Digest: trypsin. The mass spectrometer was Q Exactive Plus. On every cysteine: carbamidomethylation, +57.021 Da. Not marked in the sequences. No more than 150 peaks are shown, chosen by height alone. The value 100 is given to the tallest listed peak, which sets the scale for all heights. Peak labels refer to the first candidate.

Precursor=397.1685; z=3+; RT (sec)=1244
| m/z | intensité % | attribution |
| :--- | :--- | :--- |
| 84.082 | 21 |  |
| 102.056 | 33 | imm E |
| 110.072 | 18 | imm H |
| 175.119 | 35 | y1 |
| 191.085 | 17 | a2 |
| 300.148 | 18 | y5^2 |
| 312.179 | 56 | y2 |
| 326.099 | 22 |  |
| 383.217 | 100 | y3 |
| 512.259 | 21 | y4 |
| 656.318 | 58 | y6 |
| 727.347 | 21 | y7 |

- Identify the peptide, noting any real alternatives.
    M(+15.99)ADEAGSEAHR, almost certain

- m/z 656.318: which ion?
  The peak at m/z 656.318 comes from y6, that is, the last 6 residues (GSEAHR), charge 1+.

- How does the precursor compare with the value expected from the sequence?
  Using the theoretical m/z of 397.1683, one obtains an error of +0.6 ppm.

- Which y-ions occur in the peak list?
  y1, y2, y3, y4, y5, y6 and y7.